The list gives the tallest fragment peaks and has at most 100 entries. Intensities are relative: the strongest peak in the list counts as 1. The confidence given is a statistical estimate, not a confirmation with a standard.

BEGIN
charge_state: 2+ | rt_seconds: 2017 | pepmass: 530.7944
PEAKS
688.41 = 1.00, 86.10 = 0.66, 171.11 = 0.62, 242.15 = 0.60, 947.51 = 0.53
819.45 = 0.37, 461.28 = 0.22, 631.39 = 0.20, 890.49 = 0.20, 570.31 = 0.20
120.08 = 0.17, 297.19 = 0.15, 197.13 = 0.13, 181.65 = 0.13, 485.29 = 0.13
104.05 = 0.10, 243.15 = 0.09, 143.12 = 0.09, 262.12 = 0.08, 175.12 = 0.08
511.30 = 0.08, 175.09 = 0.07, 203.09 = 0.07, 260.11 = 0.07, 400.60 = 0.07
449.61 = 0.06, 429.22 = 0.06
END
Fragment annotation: 461.28: y5 | 631.39: y7 | 688.41: y8 | 819.45: y9 | 890.49: y10 | 947.51: y11 | 171.11: b2 | 242.15: b3 | 143.12: a2 | 175.09: internal AM-CO | 203.09: internal AM | 260.11: internal GAM | 86.10: immonium L/I | 104.05: immonium M
Proposed peptide: LGAMGVAGGSIK
Conf.: 99%
Formula: C45H81N13O14S
Share of listed intensity explained: 77%
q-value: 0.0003
Order taken from the database: V6-A7, G8-K12

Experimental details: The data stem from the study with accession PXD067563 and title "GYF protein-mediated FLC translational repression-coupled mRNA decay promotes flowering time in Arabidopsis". The sample analysed here came from Arabidopsis thaliana. Sample details: material: seedlings; time: 1 week old; genotype: wild type; treatment: GFP-Trap pull-down; extract: GFP-Trap immunoprecipitate, on-bead digest. Proteins were subjected to digestion with trypsin. Tandem mass spectra were obtained on Orbitrap Eclipse by means of HCD fragmentation.